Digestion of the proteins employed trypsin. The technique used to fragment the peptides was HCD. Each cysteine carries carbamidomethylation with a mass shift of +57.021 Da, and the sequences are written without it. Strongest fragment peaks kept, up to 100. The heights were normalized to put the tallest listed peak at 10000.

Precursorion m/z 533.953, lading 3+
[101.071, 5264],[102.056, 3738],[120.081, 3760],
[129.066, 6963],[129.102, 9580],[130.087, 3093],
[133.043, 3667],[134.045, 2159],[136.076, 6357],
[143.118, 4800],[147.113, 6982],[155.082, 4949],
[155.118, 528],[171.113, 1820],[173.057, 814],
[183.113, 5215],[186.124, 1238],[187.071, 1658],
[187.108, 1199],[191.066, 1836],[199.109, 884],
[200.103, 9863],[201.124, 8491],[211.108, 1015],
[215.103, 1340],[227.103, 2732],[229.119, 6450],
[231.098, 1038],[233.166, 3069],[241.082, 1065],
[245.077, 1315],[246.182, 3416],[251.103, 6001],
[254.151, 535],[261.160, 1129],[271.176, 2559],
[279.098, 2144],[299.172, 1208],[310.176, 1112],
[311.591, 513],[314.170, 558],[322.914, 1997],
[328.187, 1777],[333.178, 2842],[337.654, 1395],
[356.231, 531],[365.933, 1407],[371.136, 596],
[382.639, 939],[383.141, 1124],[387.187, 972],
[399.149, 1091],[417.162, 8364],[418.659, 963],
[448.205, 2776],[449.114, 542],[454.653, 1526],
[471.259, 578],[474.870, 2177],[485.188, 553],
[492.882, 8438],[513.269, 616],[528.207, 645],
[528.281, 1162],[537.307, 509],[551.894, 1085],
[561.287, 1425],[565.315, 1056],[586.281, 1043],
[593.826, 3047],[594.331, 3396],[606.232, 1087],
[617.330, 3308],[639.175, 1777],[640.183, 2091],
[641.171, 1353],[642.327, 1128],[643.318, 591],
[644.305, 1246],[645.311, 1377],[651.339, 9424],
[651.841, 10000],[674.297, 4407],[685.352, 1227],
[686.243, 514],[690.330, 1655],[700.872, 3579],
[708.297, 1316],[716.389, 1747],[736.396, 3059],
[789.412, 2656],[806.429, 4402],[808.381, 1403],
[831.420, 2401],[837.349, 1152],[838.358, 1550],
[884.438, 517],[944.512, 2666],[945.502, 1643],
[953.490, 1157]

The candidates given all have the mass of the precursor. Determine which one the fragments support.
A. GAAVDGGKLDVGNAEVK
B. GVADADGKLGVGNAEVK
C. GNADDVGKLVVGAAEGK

A

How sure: 99%
Labelled peaks: 101.071: a2 | 102.056: imm. E | 129.066: b2 | 129.102: y1-H2O | 130.087: y1-NH3 | 147.113: y1 | 200.103: b3 | 246.182: y2 | 271.176: a4 | 299.172: b4 | 328.187: LDV internal | 356.231: GGKL internal | 565.315: y11(2+) | 593.826: y12(2+) | 594.331: y12(2+) 13C | 617.330: y6 | 651.339: y13(2+) | 651.841: y13(2+) 13C | 700.872: y14(2+) | 716.389: y7 | 736.396: y15(2+) | 831.420: y8 | 944.512: y9